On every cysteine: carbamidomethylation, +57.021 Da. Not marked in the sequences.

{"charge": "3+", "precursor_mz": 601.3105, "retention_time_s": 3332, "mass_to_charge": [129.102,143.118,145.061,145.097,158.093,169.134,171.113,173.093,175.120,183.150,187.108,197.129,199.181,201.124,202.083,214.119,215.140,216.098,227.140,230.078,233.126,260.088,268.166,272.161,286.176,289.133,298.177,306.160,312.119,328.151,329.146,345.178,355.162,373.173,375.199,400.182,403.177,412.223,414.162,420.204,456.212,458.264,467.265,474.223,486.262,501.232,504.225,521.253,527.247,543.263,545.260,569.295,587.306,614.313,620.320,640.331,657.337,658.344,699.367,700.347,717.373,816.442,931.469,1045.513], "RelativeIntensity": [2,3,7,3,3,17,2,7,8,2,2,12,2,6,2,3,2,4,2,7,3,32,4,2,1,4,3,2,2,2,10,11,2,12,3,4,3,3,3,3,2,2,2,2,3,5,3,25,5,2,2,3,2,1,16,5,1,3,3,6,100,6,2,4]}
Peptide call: SGDIITAVNDVPVTNMR
Certainty: 99%
Alternatives: none in contention
PTMs: none
Formula: C75H128N22O27S
Monoisotopic mass: 1800.9040 Da
Intensity explained: 90%
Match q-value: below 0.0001
Observed mass: 1800.910 Da
Residues whose order the peaks leave open: S1-G2
Peak identities:
int. AV-CO	143.118
b2	145.061
int. TA-CO	145.097
y1-NH3	158.093
int. VP-CO	169.134
int. AV	171.113
int. TA	173.093
y1	175.120
int. VP	197.129
int. VT	201.124
int. ND-CO	202.083
int. VN	214.119
int. IT	215.140
int. TN	216.098
int. ND	230.078
b3	260.088
int. ITA-H2O	268.166
int. TAV	272.161
int. ITA	286.176
y2-NH3	289.133
int. PVT	298.177
y2	306.160
int. VND	329.146
a4	345.178
b4-H2O	355.162
b4	373.173
int. AVND	400.182
y3-NH3	403.177
int. PVTN	412.223
y3	420.204
a5	458.264
b5	486.262
y4-NH3	504.225
y4	521.253
int. PVTNM	543.263
b6-H2O	569.295
b6	587.306
y5	620.320
b7-H2O	640.331
b7	658.344
y6-H2O	699.367
y6-NH3	700.347
y6	717.373
y7	816.442
y8	931.469
y9	1045.513

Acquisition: Recorded for this sample: material: cell pellet. Digestion enzyme: trypsin. Measured on Q Exactive.